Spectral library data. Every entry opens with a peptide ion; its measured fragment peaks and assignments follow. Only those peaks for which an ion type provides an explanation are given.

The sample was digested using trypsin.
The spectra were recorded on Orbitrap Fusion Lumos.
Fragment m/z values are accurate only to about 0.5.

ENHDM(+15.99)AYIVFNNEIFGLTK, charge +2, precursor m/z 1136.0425
1) {248.26, 22} y2
2) {363.20, 17} b3-H2O
3) {381.24, 22} b3
4) {418.38, 44} y4
5) {478.27, 30} b4-H2O
6) {496.27, 38} b4
7) {565.40, 77} y5
8) {625.34, 22} b5-H2O
9) {643.31, 30} b5
10) {678.46, 33} y6
11) {686.37, 14} a6
12) {696.32, 29} b6-H2O
13) {714.37, 44} b6
14) {797.58, 26} b13^2
15) {807.51, 17} y7
16) {849.46, 21} a7
17) {859.39, 37} b7-H2O
18) {877.40, 60} b7
19) {921.56, 26} y8
20) {962.51, 15} a8
21) {972.46, 39} b8-H2O
22) {990.50, 58} b8
23) {1014.77, 24} y17^2
24) {1017.58, 14} y9-H2O
25) {1035.60, 42} y9
26) {1071.58, 32} y18^2
27) {1089.58, 52} b9
28) {1165.70, 13} y10-NH3
29) {1182.65, 93} y10
30) {1236.59, 22} b10
31) {1264.65, 15} y11-NH3
32) {1281.76, 100} y11
33) {1350.67, 17} b11
34) {1394.82, 78} y12
35) {1557.87, 59} y13
36) {1593.71, 19} b13
37) {1628.90, 41} y14
38) {1890.96, 13} y16
Conf.: confident, 99%

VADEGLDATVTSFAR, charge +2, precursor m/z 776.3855
1) {171.10, 5} b2
2) {175.19, 2} y1
3) {286.23, 12} b3
4) {387.32, 5} a4
5) {393.22, 4} y3
6) {397.33, 3} b4-H2O
7) {415.24, 7} b4
8) {454.25, 2} b5-H2O
9) {472.18, 4} b5
10) {480.32, 7} y4
11) {557.32, 4} a6
12) {567.35, 2} b6-H2O
13) {581.36, 19} y5
14) {585.36, 4} b6
15) {672.33, 2} a7
16) {680.45, 18} y6
17) {700.31, 5} b7
18) {767.47, 3} prec-H2O^2
19) {781.46, 37} y7
20) {834.51, 2} y8-H2O
21) {852.51, 46} y8
22) {949.55, 7} y9-H2O
23) {967.51, 100} y9
24) {1080.62, 25} y10
25) {1119.66, 5} y11-H2O
26) {1137.64, 71} y11
27) {1248.75, 6} y12-H2O
28) {1266.70, 19} y12
29) {1363.79, 4} y13-H2O
30) {1381.74, 29} y13
31) {1452.79, 9} y14
Conf.: confident, 99%

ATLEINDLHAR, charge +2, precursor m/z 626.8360
1) {173.11, 6} b2
2) {175.18, 3} y1
3) {246.22, 6} y2
4) {268.18, 21} b3-H2O
5) {286.14, 5} b3
6) {363.35, 3} y6^2
7) {383.25, 13} y3
8) {387.23, 6} a4
9) {397.23, 6} b4-H2O
10) {415.28, 17} b4
11) {419.73, 9} y7^2
12) {475.48, 13} y8-H2O^2
13) {484.37, 12} y8^2
14) {496.35, 20} y4
15) {500.32, 2} a5
16) {510.46, 3} b5-H2O
17) {528.28, 3} b5
18) {541.01, 32} y9^2
19) {591.48, 12} y10^2
20) {611.32, 17} y5
21) {618.11, 10} prec-H2O^2
22) {708.40, 5} y6-NH3
23) {725.39, 93} y6
24) {757.45, 3} b7
25) {821.50, 6} y7-NH3
26) {838.47, 100} y7
27) {949.50, 15} y8-H2O
28) {967.54, 98} y8
29) {1007.58, 3} b9
30) {1062.62, 4} y9-H2O
31) {1080.61, 54} y9
Conf.: confident, 99%